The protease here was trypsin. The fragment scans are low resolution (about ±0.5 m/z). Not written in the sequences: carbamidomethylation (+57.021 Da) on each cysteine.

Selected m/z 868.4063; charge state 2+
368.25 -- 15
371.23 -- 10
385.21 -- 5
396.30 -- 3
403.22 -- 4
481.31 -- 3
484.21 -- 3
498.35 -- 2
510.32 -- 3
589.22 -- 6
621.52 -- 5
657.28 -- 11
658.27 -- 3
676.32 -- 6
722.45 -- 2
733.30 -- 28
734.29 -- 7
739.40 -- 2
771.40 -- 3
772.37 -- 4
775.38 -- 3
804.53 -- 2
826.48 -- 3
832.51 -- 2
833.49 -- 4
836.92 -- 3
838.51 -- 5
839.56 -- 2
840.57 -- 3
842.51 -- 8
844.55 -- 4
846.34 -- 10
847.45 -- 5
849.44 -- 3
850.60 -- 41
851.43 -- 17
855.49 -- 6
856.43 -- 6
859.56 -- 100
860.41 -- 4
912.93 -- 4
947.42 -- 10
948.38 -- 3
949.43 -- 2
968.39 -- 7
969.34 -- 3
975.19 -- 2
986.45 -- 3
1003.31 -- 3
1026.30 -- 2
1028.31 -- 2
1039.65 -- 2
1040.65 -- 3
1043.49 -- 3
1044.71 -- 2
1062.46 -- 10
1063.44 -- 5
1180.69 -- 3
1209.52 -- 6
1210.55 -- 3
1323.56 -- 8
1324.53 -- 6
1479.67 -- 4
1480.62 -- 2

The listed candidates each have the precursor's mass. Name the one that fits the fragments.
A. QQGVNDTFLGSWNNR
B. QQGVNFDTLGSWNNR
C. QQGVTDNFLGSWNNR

QQGVNFDTLGSWNNR, candidate B.

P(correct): 0.99
Marked peaks: [(403.22, "y(3)"), (589.22, "y(4)"), (676.32, "y(5)"), (733.30, "y(6)"), (846.34, "y(7)"), (947.42, "y(8)"), (1062.46, "y(9)"), (1209.52, "y(10)"), (1323.56, "y(11)"), (1479.67, "y(13)"), (1003.31, "b(9)"), (510.32, "b(5)-NH3"), (657.28, "b(6)-NH3"), (772.37, "b(7)-NH3"), (986.45, "b(9)-NH3"), (1043.49, "b(10)-NH3"), (859.56, "precursor-H2O^2+"), (734.29, "y(6) 13C"), (847.45, "y(7) 13C"), (948.38, "y(8) 13C"), (1063.44, "y(9) 13C"), (1210.55, "y(10) 13C"), (1324.53, "y(11) 13C"), (1480.62, "y(13) 13C")]